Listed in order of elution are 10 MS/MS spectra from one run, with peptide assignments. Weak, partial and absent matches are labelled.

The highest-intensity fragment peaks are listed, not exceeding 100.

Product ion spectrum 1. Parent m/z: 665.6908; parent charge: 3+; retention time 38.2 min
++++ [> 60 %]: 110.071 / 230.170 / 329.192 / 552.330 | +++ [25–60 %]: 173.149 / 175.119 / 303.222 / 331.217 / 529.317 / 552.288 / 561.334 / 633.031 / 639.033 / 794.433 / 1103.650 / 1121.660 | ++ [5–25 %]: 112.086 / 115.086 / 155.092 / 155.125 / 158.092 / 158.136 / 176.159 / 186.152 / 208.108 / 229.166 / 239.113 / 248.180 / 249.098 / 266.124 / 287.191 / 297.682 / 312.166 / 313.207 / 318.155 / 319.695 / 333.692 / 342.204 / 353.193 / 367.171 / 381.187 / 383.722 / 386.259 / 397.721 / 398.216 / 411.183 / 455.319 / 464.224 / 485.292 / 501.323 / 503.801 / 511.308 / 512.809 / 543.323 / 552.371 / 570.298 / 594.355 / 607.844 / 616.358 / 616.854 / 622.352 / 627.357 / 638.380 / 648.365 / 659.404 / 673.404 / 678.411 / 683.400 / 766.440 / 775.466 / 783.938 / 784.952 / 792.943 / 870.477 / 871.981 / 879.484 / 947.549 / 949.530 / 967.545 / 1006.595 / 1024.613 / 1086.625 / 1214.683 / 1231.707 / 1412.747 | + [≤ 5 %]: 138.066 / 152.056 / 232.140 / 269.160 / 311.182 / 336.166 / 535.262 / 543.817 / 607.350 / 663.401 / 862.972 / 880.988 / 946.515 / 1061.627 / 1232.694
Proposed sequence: (tmt)-TPTHQPPK(tmt)PGS(ph)PGR (confident, 99%)
Taxon: Homo sapiens
Identified fragments: {"whole tag": 230.17, "immonium H": 110.07, "y3": 329.19, "y9-H3PO4 2+": 552.33, "b1": 331.22, "y9-H3PO4": 1103.65, "b3": 529.32, "y1": 175.12, "p-H3PO4 3+": 633.03, "y6-H3PO4": 552.29, "b5": 794.43, "a1": 303.22, "int(PPK(tmt))": 552.37, "b5 2+": 397.72, "y8-H3PO4": 1006.60, "y8-H3PO4 2+": 503.80, "int(HQ)": 266.12, "a5": 766.44, "b3-H2O": 511.31, "b4-H2O": 648.37, "b4 2+": 333.69, "immonium R-NH3": 112.09, "y3-NH3": 312.17, "b11-H3PO4 2+": 784.95, "int(PK(tmt))": 455.32, "b8 2+": 673.40, "a3": 501.32, "int(PTH-H2O)": 318.16, "y10-H3PO4 2+ M+1": 616.85, "int(PTHQ)": 464.22, "y10-H3PO4 2+": 616.36, "y4-H3PO4": 398.22, "int(TH)": 239.11, "y1-NH3": 158.09, "int(THQ)": 367.17, "y10-H3PO4": 1231.71, "y13-H3PO4 2+": 783.94, "y2": 232.14, "int(PTH)": 336.17, "y3-H2O": 311.18}

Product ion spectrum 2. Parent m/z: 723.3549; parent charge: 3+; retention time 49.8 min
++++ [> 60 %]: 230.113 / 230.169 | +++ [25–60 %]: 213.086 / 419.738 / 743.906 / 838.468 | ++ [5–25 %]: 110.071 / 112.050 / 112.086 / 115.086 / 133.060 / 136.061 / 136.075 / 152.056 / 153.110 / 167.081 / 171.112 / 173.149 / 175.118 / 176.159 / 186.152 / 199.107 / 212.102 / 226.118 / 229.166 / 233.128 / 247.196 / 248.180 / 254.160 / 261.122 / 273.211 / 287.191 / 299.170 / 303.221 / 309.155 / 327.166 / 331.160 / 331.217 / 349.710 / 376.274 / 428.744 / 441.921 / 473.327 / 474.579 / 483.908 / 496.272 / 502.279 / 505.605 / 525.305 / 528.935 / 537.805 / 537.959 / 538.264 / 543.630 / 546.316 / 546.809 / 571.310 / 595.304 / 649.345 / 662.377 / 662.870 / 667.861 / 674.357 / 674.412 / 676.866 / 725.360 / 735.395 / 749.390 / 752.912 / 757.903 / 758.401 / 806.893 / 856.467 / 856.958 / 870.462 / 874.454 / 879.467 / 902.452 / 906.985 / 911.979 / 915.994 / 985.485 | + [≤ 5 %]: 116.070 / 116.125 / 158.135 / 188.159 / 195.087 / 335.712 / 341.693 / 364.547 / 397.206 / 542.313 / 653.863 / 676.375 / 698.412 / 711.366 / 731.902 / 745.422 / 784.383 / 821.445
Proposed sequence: (tmt)-TPNRAS(ph)PRPYYPQTPN (confident, 99%)
Taxon: Homo sapiens
Identified fragments: {"y2": 230.11, "whole tag": 230.17, "b6-H3PO4 2+": 419.74, "y2-NH3": 213.09, "b6-H3PO4": 838.47, "b1": 331.22, "immonium Y": 136.08, "y1": 133.06, "y3": 331.16, "b4 2+": 349.71, "b8 2+": 595.30, "a1": 303.22, "b13-H3PO4 2+": 870.46, "y5-H2O": 538.26, "immonium R-NH3": 112.09, "b11 2+": 806.89, "int(PQT-H2O)": 309.16, "b8-H3PO4 2+": 546.32, "b11-H3PO4 2+ M+1": 758.40, "b10 2+": 725.36, "b11-H3PO4 2+": 757.90, "int(PQT)": 327.17, "y2-H2O": 212.10, "b10-H3PO4 2+": 676.38, "b4": 698.41, "b3": 542.31}

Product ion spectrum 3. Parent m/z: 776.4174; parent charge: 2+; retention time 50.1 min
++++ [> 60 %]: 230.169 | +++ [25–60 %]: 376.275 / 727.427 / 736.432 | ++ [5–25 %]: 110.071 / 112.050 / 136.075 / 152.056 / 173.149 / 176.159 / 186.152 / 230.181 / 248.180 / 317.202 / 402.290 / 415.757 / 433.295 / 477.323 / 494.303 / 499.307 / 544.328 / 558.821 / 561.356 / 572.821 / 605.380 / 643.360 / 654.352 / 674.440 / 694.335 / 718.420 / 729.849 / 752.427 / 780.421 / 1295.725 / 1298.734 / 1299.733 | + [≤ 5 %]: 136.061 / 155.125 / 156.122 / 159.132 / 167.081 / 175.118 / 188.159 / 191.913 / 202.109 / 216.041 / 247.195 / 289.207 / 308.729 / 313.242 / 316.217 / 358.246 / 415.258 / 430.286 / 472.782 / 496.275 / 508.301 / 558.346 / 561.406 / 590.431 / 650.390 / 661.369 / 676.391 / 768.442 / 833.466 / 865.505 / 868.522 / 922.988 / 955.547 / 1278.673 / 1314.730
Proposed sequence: (tmt)-SLS(ph)SGHLQGK(tmt) (fairly confident, 95%)
Taxon: Homo sapiens
Identified fragments: {"whole tag": 230.17, "p-H3PO4 2+": 727.43, "y1": 376.28, "y2": 433.30, "b1": 317.20, "immonium H": 110.07, "y4": 674.44, "y3": 561.36, "b3-H3PO4": 499.31, "b6-H3PO4": 780.42, "a2": 402.29, "y3-NH3": 544.33, "b5-H3PO4": 643.36, "b2": 430.29, "a1": 289.21, "y7": 955.55, "y6": 868.52}

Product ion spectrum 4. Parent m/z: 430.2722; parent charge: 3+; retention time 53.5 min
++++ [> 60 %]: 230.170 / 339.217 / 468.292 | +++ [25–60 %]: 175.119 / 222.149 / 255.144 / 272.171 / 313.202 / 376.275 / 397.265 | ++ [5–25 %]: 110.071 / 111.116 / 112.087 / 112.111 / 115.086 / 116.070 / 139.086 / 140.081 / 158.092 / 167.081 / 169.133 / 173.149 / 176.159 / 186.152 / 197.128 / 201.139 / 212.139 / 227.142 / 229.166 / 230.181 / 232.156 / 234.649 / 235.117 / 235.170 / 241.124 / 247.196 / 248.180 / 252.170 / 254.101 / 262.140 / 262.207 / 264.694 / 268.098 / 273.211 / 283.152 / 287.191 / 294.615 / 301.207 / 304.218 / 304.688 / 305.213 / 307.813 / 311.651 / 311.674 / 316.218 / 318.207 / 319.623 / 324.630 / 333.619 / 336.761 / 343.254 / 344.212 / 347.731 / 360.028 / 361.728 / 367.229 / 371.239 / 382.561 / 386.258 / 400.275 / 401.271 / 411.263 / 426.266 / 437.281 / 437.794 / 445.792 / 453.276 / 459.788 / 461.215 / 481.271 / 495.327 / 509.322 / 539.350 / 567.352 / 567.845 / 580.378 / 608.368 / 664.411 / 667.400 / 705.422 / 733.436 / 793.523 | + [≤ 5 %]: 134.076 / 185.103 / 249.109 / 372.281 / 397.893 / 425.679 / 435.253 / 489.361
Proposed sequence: (tmt)-GRLS(-h2o)PVPVPR (fairly confident, 90%)
Taxon: Homo sapiens
Identified fragments: {"whole tag": 230.17, "y4": 468.29, "y2-NH3": 255.14, "y1": 175.12, "b2 2+": 222.15, "y2": 272.17, "b4 2+": 313.20, "b6 2+": 411.26, "b2-NH3": 426.27, "b7 2+": 459.79, "b5 2+": 361.73, "b4-NH3": 608.37, "immonium R-NH3": 112.09, "y1-NH3": 158.09, "b1": 287.19, "y6": 664.41, "y7": 733.44, "b3-NH3": 539.35, "y4 2+": 234.65, "y3": 371.24, "b5-NH3": 705.42, "b8 2+": 509.32, "b4-NH3 2+": 304.69}

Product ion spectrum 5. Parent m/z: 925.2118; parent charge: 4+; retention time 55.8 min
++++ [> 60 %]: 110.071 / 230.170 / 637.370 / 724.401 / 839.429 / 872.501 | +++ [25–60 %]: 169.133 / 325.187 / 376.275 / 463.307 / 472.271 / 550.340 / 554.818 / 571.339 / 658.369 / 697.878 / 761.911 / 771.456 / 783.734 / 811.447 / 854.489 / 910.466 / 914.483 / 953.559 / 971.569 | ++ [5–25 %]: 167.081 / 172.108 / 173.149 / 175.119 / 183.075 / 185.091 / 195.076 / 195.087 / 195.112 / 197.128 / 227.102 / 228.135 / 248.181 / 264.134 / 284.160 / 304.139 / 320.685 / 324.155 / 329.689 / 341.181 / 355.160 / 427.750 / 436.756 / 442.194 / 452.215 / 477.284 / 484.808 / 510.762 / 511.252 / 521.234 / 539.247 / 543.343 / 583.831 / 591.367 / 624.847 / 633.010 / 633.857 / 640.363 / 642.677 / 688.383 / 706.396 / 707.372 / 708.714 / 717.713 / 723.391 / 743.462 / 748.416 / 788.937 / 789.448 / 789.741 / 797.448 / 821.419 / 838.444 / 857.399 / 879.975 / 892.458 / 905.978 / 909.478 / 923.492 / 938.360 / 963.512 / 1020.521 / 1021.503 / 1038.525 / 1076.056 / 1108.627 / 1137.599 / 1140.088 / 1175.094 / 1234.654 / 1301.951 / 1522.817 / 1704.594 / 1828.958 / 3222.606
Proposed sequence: (tmt)-GGQVSLTVHGTQQVHSPPEQS(ph)PVQAN(deam)SSSSK(tmt) (fairly confident, 90%)
Taxon: Homo sapiens
Identified fragments: {"immonium H": 110.07, "y5": 724.40, "y6": 839.43, "whole tag": 230.17, "y4": 637.37, "b7": 872.50, "y7": 910.47, "b8": 971.57, "b5": 658.37, "b16-H2O 2+": 914.48, "b4": 571.34, "y3": 550.34, "b13 2+": 761.91, "b6": 771.46, "int(PV-CO)": 169.13, "y2": 463.31, "y1": 376.28, "b3": 472.27, "b7-H2O": 854.49, "b8-H2O": 953.56, "b9 2+": 554.82, "b14 2+": 811.45, "b12 2+": 697.88, "int(PVQ)": 325.19, "int(PV)": 197.13, "y8": 1038.53, "b5-H2O": 640.36, "y8-H2O 2+": 510.76, "y5-H2O": 706.40, "int(PPEQ)": 452.22, "b9": 1108.63, "int(PPE)": 324.16, "a4": 543.34, "y8-NH3 2+": 511.25, "y10": 1234.65, "int(PP)": 195.11, "int(HG)": 195.09, "b11 2+": 633.86, "y8-NH3": 1021.50, "y5-NH3": 707.37, "y7-H2O": 892.46, "y6-H2O": 821.42, "b15 2+": 879.98, "int(PE)": 227.10, "b13": 1522.82, "b20-H2O 2+": 1140.09, "y8-H2O": 1020.52, "b17-NH3 2+": 963.51, "int(SP)": 185.09, "b16-NH3": 1828.96, "int(PEQ)": 355.16, "b16 2+": 923.49, "int(QV)": 228.14, "b19-H2O 2+": 1076.06, "int(SP-H2O)": 167.08, "a6": 743.46, "y9": 1137.60, "b11-H2O 2+": 624.85}

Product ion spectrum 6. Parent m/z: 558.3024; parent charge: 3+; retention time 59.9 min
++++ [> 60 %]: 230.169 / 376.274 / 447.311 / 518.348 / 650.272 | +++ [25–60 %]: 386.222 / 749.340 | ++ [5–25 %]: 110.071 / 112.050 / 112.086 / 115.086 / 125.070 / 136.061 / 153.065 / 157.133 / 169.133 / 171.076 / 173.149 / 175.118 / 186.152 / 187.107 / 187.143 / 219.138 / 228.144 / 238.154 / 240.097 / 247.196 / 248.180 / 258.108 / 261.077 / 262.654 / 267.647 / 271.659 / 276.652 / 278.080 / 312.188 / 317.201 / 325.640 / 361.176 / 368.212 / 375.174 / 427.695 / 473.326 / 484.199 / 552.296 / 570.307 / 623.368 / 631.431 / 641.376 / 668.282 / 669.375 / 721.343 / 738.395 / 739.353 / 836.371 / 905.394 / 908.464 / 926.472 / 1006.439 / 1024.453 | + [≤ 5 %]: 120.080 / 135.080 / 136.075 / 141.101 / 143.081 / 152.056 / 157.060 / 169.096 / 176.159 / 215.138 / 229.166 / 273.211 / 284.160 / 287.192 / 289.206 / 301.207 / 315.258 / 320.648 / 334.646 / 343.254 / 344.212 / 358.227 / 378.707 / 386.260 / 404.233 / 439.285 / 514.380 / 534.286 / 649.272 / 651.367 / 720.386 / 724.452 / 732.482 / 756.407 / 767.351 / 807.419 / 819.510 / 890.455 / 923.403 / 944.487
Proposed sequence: (tmt)-SS(ph)PSVSSTLAAK(tmt) (confident, 98%)
Taxon: Homo sapiens
Identified fragments: {"y3": 518.35, "whole tag": 230.17, "y2": 447.31, "b4-H2O": 650.27, "y1": 376.27, "b2-H3PO4": 386.22, "b5-H2O": 749.34, "b2": 484.20, "y4": 631.43, "b6-H2O": 836.37, "p-H2O 3+": 552.30, "int(TL-CO)": 187.14, "b1": 317.20, "b4": 668.28, "b4-H3PO4": 570.31, "a5": 739.35, "int(AA-CO)": 115.09, "b8-H2O": 1024.45, "int(SV)": 187.11, "b5-H3PO4": 669.38, "b5": 767.35, "b7-H2O": 923.40, "a1": 289.21, "y6": 819.51, "int(TL)": 215.14, "b6-H3PO4": 756.41, "int(AA)": 143.08, "int(PSV)": 284.16, "b8-H3PO4": 944.49, "y5-NH3 2+": 358.23, "int(SV-H2O)": 169.10, "y5": 732.48}

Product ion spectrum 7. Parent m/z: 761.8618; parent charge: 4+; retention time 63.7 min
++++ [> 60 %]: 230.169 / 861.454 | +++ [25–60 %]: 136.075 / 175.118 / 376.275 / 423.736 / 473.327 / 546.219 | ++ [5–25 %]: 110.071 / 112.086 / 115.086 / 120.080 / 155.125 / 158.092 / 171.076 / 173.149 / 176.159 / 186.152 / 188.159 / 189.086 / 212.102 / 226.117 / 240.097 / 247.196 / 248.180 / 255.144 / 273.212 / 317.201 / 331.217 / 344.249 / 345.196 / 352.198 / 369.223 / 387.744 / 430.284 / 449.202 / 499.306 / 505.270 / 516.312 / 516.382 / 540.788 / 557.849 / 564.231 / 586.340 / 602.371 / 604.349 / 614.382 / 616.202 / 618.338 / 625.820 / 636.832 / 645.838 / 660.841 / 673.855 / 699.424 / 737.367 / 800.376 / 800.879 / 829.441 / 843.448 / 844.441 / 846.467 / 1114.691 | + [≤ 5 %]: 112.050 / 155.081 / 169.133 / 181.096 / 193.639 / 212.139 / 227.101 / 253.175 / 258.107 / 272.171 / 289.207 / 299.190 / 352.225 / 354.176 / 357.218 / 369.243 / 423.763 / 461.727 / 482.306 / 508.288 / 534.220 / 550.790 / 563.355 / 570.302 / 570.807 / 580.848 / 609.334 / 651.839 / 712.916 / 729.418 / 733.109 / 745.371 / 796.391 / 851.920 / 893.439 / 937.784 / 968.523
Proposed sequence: (tmt)-RFPTDYASTSEDEFGSNRNS(ph)PK(tmt) as its M+1 isotope (leaning, 70%); else (tmt)-RFPTDYASTSEDEFGS(ph)NRNSPK(tmt) as its M+1 isotope (doubtful, 15%)
The fragments leave the site open.
Taxon: Homo sapiens
Identified fragments, assuming the first: {"whole tag": 230.17, "b5 2+": 423.74, "y1": 376.28, "y2": 473.33, "immonium Y": 136.08, "immonium F": 120.08, "b5-NH3": 829.44, "b5": 846.47, "immonium R-NH3": 112.09, "b12 2+ M+1": 800.88, "b6 2+": 505.27, "b2-NH3": 516.31, "b7 2+": 540.79, "b12 2+": 800.38, "y10-H3PO4 2+": 673.86, "b9-H2O 2+": 625.82, "y5-NH3": 893.44, "y9-H3PO4 2+": 609.33, "b1 2+": 193.64, "b4-H2O 2+": 357.22}

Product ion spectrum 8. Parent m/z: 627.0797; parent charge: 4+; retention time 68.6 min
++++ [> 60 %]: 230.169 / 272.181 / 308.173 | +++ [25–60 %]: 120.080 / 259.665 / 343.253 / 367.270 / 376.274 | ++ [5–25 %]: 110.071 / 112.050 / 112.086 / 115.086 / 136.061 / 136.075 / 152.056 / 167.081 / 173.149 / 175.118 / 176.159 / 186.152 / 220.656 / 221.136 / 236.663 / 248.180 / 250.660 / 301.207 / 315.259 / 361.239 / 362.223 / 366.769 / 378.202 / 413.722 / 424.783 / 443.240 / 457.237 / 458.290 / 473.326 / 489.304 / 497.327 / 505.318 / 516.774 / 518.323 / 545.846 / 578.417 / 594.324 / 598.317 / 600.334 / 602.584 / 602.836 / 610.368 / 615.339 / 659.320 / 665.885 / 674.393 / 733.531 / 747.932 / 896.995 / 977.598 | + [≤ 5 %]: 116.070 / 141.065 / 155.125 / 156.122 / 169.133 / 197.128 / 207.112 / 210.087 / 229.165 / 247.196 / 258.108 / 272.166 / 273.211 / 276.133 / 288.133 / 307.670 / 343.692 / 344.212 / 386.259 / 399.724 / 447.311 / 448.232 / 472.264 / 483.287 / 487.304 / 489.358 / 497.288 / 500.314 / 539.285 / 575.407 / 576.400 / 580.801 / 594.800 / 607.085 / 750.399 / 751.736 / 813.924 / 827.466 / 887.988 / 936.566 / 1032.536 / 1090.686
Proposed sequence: (tmt)-NRN(deam)AS(ph)ASFQELEDK(tmt)K(tmt) (fairly confident, 90%)
Taxon: Homo sapiens
Identified fragments: {"whole tag": 230.17, "b3 2+": 308.17, "y1": 376.27, "immonium F": 120.08, "y2 2+": 367.27, "b2 2+": 250.66, "b5-H3PO4 2+": 378.20, "y12-H3PO4 2+": 897.00, "y5 2+": 545.85, "p-H3PO4 4+": 602.58, "b3": 615.34, "y3 2+": 424.78, "y6 2+": 610.37, "b10-H3PO4 2+": 659.32, "y7 2+": 674.39, "y7-NH3 2+": 665.89, "immonium R-NH3": 112.09, "y4 2+": 489.30, "b3-NH3": 598.32, "p-H3PO4 4+ M+1": 602.84, "b7-H3PO4 2+": 457.24, "y4": 977.60, "y2": 733.53, "b6-H3PO4 2+": 413.72, "y8 2+": 747.93, "b1": 344.21, "b9-H3PO4 2+": 594.80, "b4 2+": 343.69, "b2": 500.31, "b2-NH3": 483.29, "y5": 1090.69}

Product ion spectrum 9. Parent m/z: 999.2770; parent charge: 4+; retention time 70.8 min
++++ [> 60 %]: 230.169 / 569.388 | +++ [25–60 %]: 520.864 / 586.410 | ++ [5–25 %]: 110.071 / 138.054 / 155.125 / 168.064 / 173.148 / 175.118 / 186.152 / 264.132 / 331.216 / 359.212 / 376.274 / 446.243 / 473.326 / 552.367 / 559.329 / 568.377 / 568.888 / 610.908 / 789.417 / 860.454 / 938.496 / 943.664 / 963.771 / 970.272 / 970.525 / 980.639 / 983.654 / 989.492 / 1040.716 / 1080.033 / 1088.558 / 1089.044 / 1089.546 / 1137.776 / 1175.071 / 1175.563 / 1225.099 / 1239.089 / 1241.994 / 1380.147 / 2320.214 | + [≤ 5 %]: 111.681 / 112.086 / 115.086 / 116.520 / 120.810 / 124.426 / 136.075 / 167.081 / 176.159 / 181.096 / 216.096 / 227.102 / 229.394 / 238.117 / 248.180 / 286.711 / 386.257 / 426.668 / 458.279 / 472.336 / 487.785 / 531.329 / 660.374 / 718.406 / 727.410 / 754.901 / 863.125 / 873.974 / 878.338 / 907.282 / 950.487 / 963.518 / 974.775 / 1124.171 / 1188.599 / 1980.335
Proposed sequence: (tmt)-ESLTEAEVATEK(tmt)EGEDGDQPTT(ph)PPK(tmt)PLK(tmt) as its M+1 isotope (confident, 98%)
Taxon: Homo sapiens
Identified fragments: {"y6 2+": 569.39, "whole tag": 230.17, "y5 2+": 520.86, "y3": 586.41, "b18 2+ M+1": 1175.56, "y1": 376.27, "b7": 989.49, "b5": 789.42, "y7-H3PO4 2+": 610.91, "b18 2+": 1175.07, "b16 2+ M+1": 1089.55, "y5": 1040.72, "b13 2+": 938.50, "b6": 860.45, "b1": 359.21, "y6": 1137.78, "b3": 559.33, "b2": 446.24, "int(PPK(tmt))": 552.37, "b8": 1088.56, "b19 2+": 1239.09, "a1": 331.22, "b16 2+": 1089.04, "b16-H2O 2+": 1080.03, "y4": 943.66, "b12 2+": 873.97, "y4 2+": 472.34, "b4": 660.37, "a3": 531.33}

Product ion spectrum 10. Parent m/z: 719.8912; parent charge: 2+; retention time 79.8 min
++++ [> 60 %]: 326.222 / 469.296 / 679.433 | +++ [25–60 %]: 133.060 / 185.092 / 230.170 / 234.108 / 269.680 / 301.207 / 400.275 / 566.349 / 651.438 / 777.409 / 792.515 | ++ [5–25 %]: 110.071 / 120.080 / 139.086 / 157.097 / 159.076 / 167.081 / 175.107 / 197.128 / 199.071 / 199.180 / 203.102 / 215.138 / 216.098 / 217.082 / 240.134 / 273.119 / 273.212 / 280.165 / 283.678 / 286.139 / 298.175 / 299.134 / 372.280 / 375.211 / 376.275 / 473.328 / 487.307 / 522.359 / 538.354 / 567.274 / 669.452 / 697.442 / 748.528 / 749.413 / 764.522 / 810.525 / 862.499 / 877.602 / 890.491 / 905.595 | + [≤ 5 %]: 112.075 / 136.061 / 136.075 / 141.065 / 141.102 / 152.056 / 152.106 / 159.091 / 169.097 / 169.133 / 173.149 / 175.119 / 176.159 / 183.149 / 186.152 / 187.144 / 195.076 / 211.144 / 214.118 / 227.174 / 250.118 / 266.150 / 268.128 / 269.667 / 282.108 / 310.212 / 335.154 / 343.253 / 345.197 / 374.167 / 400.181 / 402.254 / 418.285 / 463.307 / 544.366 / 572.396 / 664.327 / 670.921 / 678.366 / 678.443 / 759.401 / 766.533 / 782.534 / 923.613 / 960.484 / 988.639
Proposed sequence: (tmt)-AVS(ph)PLLLTTTN (confident, 99%)
Taxon: Homo sapiens
Identified fragments: {"b3-H3PO4": 469.30, "b5-H3PO4": 679.43, "whole tag": 230.17, "b5": 777.41, "b6-H3PO4": 792.52, "int(TT-H2O)": 185.09, "y1": 133.06, "b1": 301.21, "b4-H3PO4": 566.35, "b2": 400.28, "y2": 234.11, "a5": 749.41, "b6": 890.49, "y2-NH3": 217.08, "int(TT-CO)": 175.11, "int(TT)": 203.10, "a1": 273.21, "b7-H3PO4": 905.60, "a2": 372.28, "y2-H2O": 216.10, "int(LT-H2O)": 197.13, "a6": 862.50, "int(LT)": 215.14, "b3": 567.27, "int(LL-CO)": 199.18, "int(PL-CO)": 183.15, "b4": 664.33, "int(LL)": 227.17, "int(PL)": 211.14, "y3": 335.15, "int(LT-CO)": 187.14, "b5-H2O": 759.40}

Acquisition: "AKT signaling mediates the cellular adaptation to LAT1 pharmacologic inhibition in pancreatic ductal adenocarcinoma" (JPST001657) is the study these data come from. The specimen is from Homo sapiens. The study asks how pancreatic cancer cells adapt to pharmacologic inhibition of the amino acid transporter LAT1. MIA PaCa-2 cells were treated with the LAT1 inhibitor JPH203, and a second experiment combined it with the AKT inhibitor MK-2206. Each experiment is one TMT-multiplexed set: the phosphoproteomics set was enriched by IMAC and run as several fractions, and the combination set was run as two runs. The peptides result from digestion with trypsin. Acquisition instrument: Q Exactive.